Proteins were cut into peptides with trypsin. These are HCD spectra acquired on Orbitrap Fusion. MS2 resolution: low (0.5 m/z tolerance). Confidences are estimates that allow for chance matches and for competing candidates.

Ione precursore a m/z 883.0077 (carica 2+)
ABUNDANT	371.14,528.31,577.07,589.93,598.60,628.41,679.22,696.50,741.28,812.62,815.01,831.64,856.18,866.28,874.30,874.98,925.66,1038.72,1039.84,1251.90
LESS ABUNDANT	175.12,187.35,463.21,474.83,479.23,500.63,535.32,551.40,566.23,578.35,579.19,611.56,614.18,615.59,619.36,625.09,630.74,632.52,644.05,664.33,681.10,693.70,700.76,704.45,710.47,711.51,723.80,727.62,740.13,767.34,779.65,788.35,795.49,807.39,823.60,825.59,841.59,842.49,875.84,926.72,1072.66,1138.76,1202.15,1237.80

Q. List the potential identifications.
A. LTGNQNVIIANVPAGKR
Assignment confidence: high, 99%

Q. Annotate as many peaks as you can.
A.
175.12 → y1
187.35 → a2
528.31 → y5
611.56 → b6-NH3
628.41 → b6
710.47 → b7-NH3
727.62 → b7
741.28 → y7
795.49 → y8-NH3
812.62 → y8
823.60 → b8-NH3
874.30 → prec-H2O^2
874.98 → prec-NH3^2
925.66 → y9
926.72 → y9 13C
1038.72 → y10
1039.84 → y10 13C
1138.76 → b11
1237.80 → b12
1251.90 → y12